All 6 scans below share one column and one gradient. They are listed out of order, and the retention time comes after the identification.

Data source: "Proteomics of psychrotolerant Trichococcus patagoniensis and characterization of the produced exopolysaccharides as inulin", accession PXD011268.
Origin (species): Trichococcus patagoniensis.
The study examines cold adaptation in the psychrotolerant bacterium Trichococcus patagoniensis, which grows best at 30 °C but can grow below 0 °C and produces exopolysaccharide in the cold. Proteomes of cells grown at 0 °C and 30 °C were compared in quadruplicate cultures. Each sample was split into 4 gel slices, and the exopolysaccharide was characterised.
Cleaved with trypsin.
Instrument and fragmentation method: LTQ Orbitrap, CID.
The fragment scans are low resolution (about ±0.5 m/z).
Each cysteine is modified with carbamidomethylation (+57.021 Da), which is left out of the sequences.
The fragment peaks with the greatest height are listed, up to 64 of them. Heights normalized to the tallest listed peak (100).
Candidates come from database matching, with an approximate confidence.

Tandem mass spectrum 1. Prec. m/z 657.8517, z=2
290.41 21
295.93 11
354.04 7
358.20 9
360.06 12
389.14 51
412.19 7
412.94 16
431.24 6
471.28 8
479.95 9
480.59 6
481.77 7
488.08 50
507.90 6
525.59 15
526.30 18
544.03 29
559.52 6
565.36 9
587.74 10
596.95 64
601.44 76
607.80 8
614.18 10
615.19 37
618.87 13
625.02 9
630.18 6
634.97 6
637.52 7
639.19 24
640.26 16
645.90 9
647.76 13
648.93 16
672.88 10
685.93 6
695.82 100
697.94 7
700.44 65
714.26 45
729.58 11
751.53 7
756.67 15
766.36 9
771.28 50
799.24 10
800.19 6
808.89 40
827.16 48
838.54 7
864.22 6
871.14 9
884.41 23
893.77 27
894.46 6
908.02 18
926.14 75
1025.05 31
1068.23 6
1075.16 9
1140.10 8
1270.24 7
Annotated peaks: y(3) +VDR at 389.14, y(4) +V at 488.08, y(5) +L at 601.44, y(6) +V at 700.44, y(7) +A at 771.28, y(8) +L at 884.41, b(4) at 431.24, b(5) +L at 544.03, b(6) +A at 615.19, b(7) +V at 714.26, b(8) +L at 827.16, b(9) +V at 926.14, y(4)-NH3 at 471.28, b(4)-H2O at 412.94, b(5)-H2O at 526.30, precursor-H2O++ at 648.93
Match: EGDELAVLVVDR
Conf.: 0.99
Next best: -
RT (min): 37.8

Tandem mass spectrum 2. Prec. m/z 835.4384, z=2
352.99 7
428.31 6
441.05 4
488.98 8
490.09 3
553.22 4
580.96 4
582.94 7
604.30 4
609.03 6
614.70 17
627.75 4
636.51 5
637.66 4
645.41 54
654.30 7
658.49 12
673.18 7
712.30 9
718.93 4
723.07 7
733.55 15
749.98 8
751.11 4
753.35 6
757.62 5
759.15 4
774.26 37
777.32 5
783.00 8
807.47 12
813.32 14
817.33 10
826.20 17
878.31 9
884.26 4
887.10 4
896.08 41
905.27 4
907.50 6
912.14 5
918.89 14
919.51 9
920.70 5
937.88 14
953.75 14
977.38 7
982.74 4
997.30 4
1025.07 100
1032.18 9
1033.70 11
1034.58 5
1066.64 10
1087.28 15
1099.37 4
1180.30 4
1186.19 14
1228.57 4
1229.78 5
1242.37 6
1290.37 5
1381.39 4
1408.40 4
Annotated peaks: y(6) at 774.26, y(7) +L at 887.10, y(9) +AE at 1087.28, y(10) +V at 1186.19, b(6) at 582.94, b(8) +AE at 783.00, b(9) +L at 896.08, b(10) +E at 1025.07, b(13) +PMQ at 1381.39, b(4)-H2O at 352.99, b(9)-H2O at 878.31, a(10) at 997.30, precursor-H2O++ at 826.20
Match: LADAIVAELEPMQNR
Conf.: 0.99
Next best: -
RT (min): 39.9

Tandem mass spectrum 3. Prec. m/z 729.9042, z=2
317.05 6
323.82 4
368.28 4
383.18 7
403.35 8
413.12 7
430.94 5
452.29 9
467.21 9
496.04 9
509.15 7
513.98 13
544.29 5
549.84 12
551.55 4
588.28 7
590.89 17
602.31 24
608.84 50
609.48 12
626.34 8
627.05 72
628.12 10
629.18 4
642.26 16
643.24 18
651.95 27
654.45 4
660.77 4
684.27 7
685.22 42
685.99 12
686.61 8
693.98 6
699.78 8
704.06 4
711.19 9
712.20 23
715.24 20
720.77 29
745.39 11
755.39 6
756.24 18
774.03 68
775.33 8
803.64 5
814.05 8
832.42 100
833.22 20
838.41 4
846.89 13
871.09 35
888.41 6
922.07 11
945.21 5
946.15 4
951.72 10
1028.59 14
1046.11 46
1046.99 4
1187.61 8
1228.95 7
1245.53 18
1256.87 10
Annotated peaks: y(6) at 685.22, y(7) +F at 832.42, y(8) +L at 945.21, y(9) +T at 1046.11, b(4) at 413.12, b(5) +T at 513.98, b(6) +L at 627.05, b(7) +F at 774.03, b(8) +P at 871.09, y(7)-H2O at 814.05, b(5)-H2O at 496.04, b(7)-H2O at 756.24, precursor-H2O++ at 720.77, b(6) iso1 at 628.12, y(7) iso1 at 833.22, y(8) iso1 at 946.15, y(9) iso1 at 1046.99
Match: DIALTLFPGQEVR
Conf.: 0.99
Next best: -
RT (min): 43.9

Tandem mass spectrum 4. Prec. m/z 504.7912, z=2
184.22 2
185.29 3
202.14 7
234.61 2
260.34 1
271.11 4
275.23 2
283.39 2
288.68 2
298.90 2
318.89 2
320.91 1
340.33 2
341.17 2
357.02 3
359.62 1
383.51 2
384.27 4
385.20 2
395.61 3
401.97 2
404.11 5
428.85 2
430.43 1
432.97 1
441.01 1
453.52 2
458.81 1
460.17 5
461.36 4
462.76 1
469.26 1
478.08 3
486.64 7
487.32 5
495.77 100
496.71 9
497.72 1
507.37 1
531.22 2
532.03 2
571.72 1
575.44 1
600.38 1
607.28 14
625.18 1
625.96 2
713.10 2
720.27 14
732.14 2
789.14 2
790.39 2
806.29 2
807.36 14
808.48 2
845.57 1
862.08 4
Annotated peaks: y(4) at 460.17, y(5) +F at 607.28, y(6) +I at 720.27, y(7) +S at 807.36, y(7)++ at 404.11, b(4) at 401.97, y(7)-NH3 at 790.39, b(3)-H2O at 271.11, b(5)-H2O at 531.22, precursor-H2O++ at 495.77, y(7) iso1 at 808.48
Match: SNSIFSLLK
Conf.: 0.99
Next best: -
RT (min): 44.5

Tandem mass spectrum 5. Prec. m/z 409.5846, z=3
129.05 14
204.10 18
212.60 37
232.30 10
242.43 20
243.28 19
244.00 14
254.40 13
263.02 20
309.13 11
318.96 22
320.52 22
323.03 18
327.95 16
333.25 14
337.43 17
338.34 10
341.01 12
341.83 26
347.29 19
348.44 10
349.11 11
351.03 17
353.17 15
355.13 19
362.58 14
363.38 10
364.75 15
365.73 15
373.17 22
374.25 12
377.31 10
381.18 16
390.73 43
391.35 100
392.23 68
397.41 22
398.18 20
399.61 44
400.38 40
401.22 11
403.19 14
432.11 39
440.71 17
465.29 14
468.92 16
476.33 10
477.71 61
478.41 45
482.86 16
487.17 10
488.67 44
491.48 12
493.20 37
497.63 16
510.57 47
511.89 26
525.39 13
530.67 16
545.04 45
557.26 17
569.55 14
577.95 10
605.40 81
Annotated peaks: y(2) +GK at 204.10, y(3) +D at 318.96, y(4) +I at 432.11, y(5) +L at 545.04, y(9)++ at 493.20, y(10)++ +K at 557.26, b(6)++ at 341.83
Match: IKPTIELIDGK
Conf.: 0.99
Next best: -
RT (min): 28.1

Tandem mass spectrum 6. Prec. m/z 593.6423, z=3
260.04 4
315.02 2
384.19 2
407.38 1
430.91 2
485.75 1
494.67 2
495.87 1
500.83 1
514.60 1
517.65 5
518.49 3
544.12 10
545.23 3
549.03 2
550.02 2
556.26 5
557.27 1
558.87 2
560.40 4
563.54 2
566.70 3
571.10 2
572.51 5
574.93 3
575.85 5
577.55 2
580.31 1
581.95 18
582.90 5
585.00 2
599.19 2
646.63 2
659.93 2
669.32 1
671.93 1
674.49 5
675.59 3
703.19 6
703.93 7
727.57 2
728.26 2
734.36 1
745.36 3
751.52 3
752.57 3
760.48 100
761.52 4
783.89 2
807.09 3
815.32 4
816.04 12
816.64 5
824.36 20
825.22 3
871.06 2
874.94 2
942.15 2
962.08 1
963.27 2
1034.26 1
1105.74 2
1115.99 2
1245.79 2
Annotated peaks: y(7) at 816.64, y(11)++ at 646.63, y(14)++ +NGG at 760.48, y(15)++ +Q at 824.36, b(2) +MQ at 260.04, b(7) at 745.36, y(15)-NH3++ at 816.04, b(7)-NH3 at 728.26
Match: MQNGGWAFAM(+15.99)IPAIKK
Conf.: 0.99
Next best: -
RT (min): 37.6